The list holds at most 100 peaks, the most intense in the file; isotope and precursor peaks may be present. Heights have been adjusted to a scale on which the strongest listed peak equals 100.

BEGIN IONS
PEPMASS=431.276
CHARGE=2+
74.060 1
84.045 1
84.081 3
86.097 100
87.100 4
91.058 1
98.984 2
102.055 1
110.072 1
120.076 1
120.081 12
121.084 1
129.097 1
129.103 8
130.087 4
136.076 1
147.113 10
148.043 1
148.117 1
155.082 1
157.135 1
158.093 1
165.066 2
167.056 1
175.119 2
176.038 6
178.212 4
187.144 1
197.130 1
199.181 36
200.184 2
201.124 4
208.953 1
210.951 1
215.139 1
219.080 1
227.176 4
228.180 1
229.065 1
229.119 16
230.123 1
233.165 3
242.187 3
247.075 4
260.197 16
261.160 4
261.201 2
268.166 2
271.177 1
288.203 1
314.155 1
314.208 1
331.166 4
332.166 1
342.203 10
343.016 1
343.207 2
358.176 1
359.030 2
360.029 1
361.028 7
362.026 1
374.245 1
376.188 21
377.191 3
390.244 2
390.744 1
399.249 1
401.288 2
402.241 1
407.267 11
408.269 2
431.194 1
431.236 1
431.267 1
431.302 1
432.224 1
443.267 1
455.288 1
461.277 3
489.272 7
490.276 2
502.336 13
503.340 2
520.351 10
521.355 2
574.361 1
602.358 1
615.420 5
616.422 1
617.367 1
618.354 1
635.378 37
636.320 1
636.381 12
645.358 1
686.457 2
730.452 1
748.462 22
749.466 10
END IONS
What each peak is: 86.097 imm(L/I), 635.378 y5, 199.181 a2, 748.462 y6, 376.188 int. N[Deamidated]IF, 229.119 int. IN[Deamidated], 260.197 y2, 502.336 y4-H2O, 636.381 y5 isotope, 120.081 imm(F), 407.267 y3, 342.203 b3, 520.351 y4, 749.466 y6 isotope, 147.113 y1, 129.103 y1-H2O, 489.272 int. IN[Deamidated]IF, 261.160 int. IF, 227.176 b2, 201.124 int. IN[Deamidated]-CO, 130.087 y1-NH3, 87.100 imm(L/I) isotope, 377.191 int. N[Deamidated]IF isotope, 233.165 int. IF-CO, 84.081 imm(K-NH3), 242.187 y2-H2O, 521.355 y4 isotope, 200.184 a2 isotope, 503.340 y4-H2O isotope, 408.269 y3 isotope, 490.276 int. IN[Deamidated]IF isotope, 343.207 b3 isotope, 390.244 y3-NH3, 261.201 y2 isotope, 574.361 a5, 618.354 y5-NH3, 230.123 int. IN[Deamidated] isotope, 374.245 int. IFL, 602.358 b5, 228.180 b2 isotope, 314.208 a3, 121.084 imm(F) isotope, 148.117 y1 isotope, 455.288 b4
Top candidate: IIN[Deamidated]IFLK
Confidence: 0.99
Elemental formula: C43H72N8O10; Precursor neutral mass: 860.537 Da

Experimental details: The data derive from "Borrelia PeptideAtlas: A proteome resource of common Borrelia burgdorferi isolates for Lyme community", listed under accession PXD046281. The specimen is from Borreliella burgdorferi. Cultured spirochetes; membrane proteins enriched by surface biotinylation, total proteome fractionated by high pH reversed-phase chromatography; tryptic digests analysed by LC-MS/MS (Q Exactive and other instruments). Sample details: run type: fraction series; strain: B31-5A4; extract: total proteome, high pH reversed-phase fractionation; fraction: fraction 12.